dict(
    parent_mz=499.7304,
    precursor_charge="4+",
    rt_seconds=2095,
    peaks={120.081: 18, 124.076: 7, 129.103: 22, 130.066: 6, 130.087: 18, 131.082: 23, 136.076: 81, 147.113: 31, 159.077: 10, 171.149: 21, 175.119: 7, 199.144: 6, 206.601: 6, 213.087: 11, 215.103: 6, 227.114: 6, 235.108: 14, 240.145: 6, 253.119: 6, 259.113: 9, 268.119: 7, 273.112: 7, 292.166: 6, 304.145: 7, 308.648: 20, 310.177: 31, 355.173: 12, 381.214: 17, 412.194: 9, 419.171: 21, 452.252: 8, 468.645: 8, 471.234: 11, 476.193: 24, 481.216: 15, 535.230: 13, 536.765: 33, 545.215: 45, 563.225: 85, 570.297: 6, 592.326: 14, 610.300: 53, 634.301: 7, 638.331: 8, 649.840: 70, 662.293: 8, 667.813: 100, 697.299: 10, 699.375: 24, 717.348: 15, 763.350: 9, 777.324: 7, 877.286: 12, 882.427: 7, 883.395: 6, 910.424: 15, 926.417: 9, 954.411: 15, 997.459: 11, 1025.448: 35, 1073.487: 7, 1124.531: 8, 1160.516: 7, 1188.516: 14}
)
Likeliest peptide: RM[Oxidation]DGSVDFYRDWAAYK
Certainty: 99%
Could also be: none in contention
Chemical formula: C89H126N24O27S
Error: -1.0 ppm
Share of listed intensity explained: 61%
Backbone bonds with an ion: 12 of 15
Order taken from the database: R1-M2, Y9-D11
Assignments: 120.08 F immonium | 129.10 y1-H2O | 130.09 y1-NH3 | 136.08 Y immonium | 147.11 y1 | 215.10 int. VD | 235.11 int. AY | 240.15 b2-CH4SO | 273.11 b5-H2O++ | 292.17 y2-H2O | 304.15 b2 | 310.18 y2 | 355.17 b3-CH4SO | 381.21 y3 | 412.19 b4-CH4SO | 419.17 b3 | 452.25 y4 | 476.19 b4 | 535.23 b9-H2O++ | 536.77 y8++ | 545.22 b5-H2O | 563.23 b5 | 610.30 y9++ | 634.30 a6 | 638.33 y5 | 662.29 b6 | 667.81 y10++ | 717.35 y11++ | 777.32 b7

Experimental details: Sample species: Homo sapiens. The peptides come from proteins digested with trypsin. Dissociation method: HCD.